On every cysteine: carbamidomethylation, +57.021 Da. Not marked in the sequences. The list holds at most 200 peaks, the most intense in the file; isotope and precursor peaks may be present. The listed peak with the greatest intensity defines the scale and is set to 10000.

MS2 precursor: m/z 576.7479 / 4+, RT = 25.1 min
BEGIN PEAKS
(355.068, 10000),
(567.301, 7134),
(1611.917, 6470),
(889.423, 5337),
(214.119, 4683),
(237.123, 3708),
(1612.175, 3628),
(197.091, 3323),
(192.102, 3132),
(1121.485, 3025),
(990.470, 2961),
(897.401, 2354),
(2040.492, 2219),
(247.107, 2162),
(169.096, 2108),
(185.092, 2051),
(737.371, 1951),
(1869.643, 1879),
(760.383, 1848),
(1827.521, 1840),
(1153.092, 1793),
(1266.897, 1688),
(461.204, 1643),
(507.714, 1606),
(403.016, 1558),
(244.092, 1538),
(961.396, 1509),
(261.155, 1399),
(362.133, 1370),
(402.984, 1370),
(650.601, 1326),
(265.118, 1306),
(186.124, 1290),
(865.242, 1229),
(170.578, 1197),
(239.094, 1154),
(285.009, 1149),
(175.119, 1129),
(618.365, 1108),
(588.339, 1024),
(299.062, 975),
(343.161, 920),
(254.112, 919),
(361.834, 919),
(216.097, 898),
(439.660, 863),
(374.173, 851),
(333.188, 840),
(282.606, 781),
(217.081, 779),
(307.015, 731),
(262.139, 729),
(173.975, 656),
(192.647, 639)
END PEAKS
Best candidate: VNEYSPSENVSHCSM[+15.9949]PHSAR [0.90]
Monoisotopic mass: 2302.9695 Da | Cleavages seen: 6 of 19 | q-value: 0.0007 | Measured neutral mass: 2302.962 Da | Residues whose order the peaks leave open: V1-N2, Y4-H12, C13-M15, P16-H17, S18-A19
Peaks accounted for: 175.119 is y(1); 186.124 is a(2); 197.091 is b(2)-NH3; 214.119 is b(2); 333.188 is y(3); 343.161 is b(3); 567.301 is y(5); 737.371 is y(7)-CH4SO; 897.401 is y(8)-CH4SO; 961.396 is y(8); 1121.485 is y(10)-CH4SO

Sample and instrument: The sample under study is from Schistosoma mansoni. Proteins were digested with trypsin. The measurements were made on Q Exactive HF.